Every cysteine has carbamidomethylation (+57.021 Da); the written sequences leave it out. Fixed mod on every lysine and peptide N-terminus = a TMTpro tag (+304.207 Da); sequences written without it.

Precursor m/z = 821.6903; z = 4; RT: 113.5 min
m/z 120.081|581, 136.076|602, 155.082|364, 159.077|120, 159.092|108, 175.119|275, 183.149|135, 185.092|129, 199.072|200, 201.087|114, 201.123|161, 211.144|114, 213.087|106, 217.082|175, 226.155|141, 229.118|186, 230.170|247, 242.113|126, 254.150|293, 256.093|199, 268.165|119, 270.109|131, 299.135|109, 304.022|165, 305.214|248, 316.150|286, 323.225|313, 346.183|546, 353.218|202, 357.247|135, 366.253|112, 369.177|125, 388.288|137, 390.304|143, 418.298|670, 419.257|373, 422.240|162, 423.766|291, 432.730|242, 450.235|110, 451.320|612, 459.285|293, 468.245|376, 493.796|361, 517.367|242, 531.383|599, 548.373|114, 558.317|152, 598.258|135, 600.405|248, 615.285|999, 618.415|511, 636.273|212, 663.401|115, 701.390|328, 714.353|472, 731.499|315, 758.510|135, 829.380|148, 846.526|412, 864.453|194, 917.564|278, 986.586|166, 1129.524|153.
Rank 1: IISLDASEALASPGVVDVITAQDVPGDNGR
Probability: 90%
Mods: only the fixed ones; Monoisotopic mass: 3282.7268 Da; Explained intensity: 47%; Bond coverage: 12 of 29; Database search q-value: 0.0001; Protein match: Aldehyde oxidase 3 (Aox3, Q5QE80); Protein's organism: Rattus norvegicus; Neutral mass: 3282.732 Da; Residues whose order the peaks leave open: S7-I19, T20-Q22, P25-D27, N28-G29
Peak identities:
175.12 → y1
242.11 → internal-SPG
254.15 → internal-PGV
270.11 → internal-PGD
305.21 → cleaved tag
316.15 → internal-SLD
346.18 → y3
353.22 → internal-PGVV
369.18 → internal-DVPG
390.30 → a1
418.30 → b1
468.25 → internal-PGVVD
531.38 → b2
598.26 → y6-NH3
600.41 → b3-H2O
615.29 → y6
618.42 → b3
714.35 → y7
731.50 → b4
829.38 → y8
846.53 → b5
917.56 → b6
986.59 → b7-H2O
1129.52 → y11

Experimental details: organism=Rattus norvegicus. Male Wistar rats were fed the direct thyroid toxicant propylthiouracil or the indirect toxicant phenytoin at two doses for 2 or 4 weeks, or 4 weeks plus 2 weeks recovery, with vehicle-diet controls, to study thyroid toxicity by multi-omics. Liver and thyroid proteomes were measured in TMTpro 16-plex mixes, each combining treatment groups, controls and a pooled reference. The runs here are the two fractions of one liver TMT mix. Experimental condition: strain: Wistar (RjHan:WI), male; material: liver; fraction: 2. The digest was prepared with trypsin. Instrument used: Q Exactive HF. Fragmentation used: HCD.